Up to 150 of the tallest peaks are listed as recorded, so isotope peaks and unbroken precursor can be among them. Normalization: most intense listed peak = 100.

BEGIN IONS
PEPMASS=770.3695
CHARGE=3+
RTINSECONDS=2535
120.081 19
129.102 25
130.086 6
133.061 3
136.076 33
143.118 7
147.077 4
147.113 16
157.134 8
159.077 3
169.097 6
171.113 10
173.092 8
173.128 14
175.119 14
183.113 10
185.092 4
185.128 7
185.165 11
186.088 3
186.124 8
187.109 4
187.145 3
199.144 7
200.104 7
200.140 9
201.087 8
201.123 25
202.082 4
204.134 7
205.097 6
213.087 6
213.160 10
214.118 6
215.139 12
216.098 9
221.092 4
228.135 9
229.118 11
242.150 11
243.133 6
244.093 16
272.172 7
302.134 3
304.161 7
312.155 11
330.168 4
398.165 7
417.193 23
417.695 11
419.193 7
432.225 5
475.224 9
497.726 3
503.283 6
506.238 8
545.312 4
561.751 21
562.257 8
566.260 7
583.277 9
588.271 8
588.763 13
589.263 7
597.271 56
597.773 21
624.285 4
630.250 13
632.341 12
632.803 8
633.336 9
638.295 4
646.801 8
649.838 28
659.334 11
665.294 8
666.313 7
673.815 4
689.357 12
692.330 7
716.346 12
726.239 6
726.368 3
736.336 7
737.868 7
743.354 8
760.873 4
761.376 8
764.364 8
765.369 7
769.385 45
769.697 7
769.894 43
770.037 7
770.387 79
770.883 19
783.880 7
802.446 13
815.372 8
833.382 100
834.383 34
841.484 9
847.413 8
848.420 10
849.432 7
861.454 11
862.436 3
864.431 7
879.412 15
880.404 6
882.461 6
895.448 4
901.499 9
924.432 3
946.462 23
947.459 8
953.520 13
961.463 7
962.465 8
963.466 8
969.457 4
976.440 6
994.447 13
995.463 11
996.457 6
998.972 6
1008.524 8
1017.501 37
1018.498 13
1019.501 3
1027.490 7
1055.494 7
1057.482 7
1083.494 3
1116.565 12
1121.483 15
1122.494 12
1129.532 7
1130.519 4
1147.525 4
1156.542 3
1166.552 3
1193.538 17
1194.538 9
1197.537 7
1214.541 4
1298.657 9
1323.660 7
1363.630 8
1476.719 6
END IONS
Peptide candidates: {"ARGM(ox)NLGYDQAVALPAM(ox)QADGK": "high"}
Mods: oxidation on M4 and oxidation on M17
Molecular formula: C96H157N29O33S2
Theoretical neutral mass: 2308.0940 Da
Precursor mass error: -3.2 ppm
Intensity explained: 50%
Bonds covered: 13 of 21
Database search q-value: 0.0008
Peak assignments: y1 = 147.11; y2 = 204.13; y6 = 665.29; y7 = 736.34; y8 = 833.38; y8²⁺ = 417.19; y9 = 946.46; y10 = 1017.50; y11 = 1116.57; b6 = 659.33; b6²⁺ = 330.17; b7 = 716.35; b8 = 879.41; b9 = 994.45; b9²⁺ = 497.73; b10²⁺ = 561.75; b11 = 1193.54; b11²⁺ = 597.27; b12²⁺ = 646.80; b13 = 1363.63; b14 = 1476.72; y1-H2O = 129.10; y1-NH3 = 130.09; y2-H2O = 186.12; y2-NH3 = 187.11; y3-NH3 = 302.13; y8-CH4SO = 769.39; y8-H2O = 815.37; y9-CH4SO = 882.46; y13-NH3 = 1298.66; b9-H2O = 976.44; b11-CH4SO = 1129.53; b11-H2O²⁺ = 588.27; b11-NH3²⁺ = 588.76; b12-NH3²⁺ = 638.30; b13-NH3²⁺ = 673.82; precursor-H2O³⁺ = 764.36; int. LG-CO = 143.12; int. AL-CO = 157.13; int. PA = 169.10; int. LG = 171.11; int. AL = 185.13; int. QA = 200.10; int. NL-CO = 200.14; int. DQ-CO = 216.10; int. GY = 221.09; int. NL = 228.14; int. AVA = 242.15; int. DQ = 244.09; int. PAM(ox)QAD = 630.25; immonium Y = 136.08; y8²⁺ iso1 = 417.70; b10²⁺ iso1 = 562.26; b11-NH3²⁺ iso1 = 589.26; b11²⁺ iso1 = 597.77; y8 iso1 = 834.38; y9 iso1 = 947.46; y10 iso1 = 1018.50; y10 iso2 = 1019.50; b11 iso1 = 1194.54

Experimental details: The peptides result from digestion with trypsin. Fragmentation = HCD.